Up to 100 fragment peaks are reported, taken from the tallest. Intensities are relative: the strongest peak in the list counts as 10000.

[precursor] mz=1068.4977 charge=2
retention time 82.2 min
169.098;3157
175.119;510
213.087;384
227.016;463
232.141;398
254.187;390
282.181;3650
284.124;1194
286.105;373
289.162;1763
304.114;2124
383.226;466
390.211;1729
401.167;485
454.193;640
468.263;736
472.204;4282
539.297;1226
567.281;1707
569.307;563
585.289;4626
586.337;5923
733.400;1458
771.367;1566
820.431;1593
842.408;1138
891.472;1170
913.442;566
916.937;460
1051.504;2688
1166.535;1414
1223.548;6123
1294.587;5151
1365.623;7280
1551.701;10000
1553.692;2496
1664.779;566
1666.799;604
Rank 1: TSDPAIWAAGDC[Carbamidomethyl]ASFPVTGGR (0.99)
Modifications: carbamidomethylation on C12
Formula: C92H138N26O31S
Precursor error: +3.1 ppm
Matched intensity: 95%
Backbone bonds with an ion: 17 of 20
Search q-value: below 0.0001
Protein: FAD-dependent pyridine nucleotide-disulfide oxidoreductase (Pden_2324, A1B4H1)
Organism: Paracoccus denitrificans
Annotation: 169.098 (PA internal), 175.119 (y1), 213.087 (DP internal), 232.141 (y2), 282.181 (PAI internal), 284.124 (DPA internal), 286.105 (b3-H2O), 289.162 (y3), 304.114 (b3), 390.211 (y4), 401.167 (b4), 454.193 (b5-H2O), 468.263 (PAIW internal), 472.204 (b5), 539.297 (PAIWA internal), 567.281 (b6-H2O), 569.307 (y6-NH3), 585.289 (b6), 586.337 (y6), 733.400 (y7), 771.367 (b7), 820.431 (y8), 842.408 (b8), 891.472 (y9), 913.442 (b9), 916.937 (y18 2+), 1051.504 (y10), 1166.535 (y11), 1223.548 (y12), 1294.587 (y13), 1365.623 (y14), 1551.701 (y15), 1664.779 (y16)

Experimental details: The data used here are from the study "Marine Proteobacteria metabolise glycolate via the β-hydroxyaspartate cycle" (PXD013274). This one is from Paracoccus denitrificans PD1222. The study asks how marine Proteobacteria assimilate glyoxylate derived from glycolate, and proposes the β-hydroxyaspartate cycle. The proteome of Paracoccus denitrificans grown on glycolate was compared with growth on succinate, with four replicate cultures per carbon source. Recorded for this sample: strain: PD1222; material: cells; time: mid-exponential phase; extract: SDS lysate, tryptic peptides (SP3). The proteins were cleaved with trypsin. Instrument: Q Exactive.